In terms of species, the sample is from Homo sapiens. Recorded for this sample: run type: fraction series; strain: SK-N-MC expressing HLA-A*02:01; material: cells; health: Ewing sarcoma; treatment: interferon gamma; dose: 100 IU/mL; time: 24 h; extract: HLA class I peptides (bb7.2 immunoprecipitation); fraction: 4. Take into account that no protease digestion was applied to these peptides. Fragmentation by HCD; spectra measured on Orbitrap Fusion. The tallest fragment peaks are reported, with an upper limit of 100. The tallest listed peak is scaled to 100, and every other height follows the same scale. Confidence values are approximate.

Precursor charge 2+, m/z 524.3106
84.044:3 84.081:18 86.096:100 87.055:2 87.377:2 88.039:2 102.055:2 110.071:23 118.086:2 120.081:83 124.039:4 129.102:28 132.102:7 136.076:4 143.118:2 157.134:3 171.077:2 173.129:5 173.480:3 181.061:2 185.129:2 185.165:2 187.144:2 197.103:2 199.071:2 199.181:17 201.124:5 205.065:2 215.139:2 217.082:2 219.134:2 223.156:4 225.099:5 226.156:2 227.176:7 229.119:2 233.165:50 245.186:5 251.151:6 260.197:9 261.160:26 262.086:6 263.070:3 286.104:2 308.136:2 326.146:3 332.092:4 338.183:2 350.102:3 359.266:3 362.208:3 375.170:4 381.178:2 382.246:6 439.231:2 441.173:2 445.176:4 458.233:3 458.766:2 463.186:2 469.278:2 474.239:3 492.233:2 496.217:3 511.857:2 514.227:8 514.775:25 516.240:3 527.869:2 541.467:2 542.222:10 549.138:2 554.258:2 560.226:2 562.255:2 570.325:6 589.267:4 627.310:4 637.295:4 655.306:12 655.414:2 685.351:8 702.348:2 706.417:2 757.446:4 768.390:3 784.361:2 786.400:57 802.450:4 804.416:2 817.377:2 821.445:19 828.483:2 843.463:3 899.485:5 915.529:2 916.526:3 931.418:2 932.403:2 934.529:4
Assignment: LLDM[+15.9949]SLVKL
Match probability: 99%
Formula: C47H86N10O14S
Calculated mass: 1046.6046 Da
Error: +2.0 ppm
Intensity explained: 29%
Bonds covered: 6 of 8
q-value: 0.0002
Organism: Homo sapiens
Interpreted peaks: 84.081 (immonium K-NH3), 86.096 (immonium L/I), 88.039 (immonium D), 132.102 (y1), 199.181 (a2), 227.176 (b2), 260.197 (y2), 332.092 (DM[+15.9949]S-H2O internal), 350.102 (DM[+15.9949]S internal), 359.266 (y3), 458.766 (b8^2), 463.186 (LDM[+15.9949]S internal), 706.417 (y6), 757.446 (y7-CH4SO), 804.416 (y7-NH3), 821.445 (y7), 899.485 (b8-NH3), 916.526 (b8), 934.529 (y8)
Probable second peptide in the scan: FLTDTSHLL, 2+, precursor 523.78. Ions: 245.186 (y2), 261.160 (b2), 362.208 (b3), 382.246 (y3), 469.278 (y4), 570.325 (y5), 685.351 (y6), 786.400 (y7)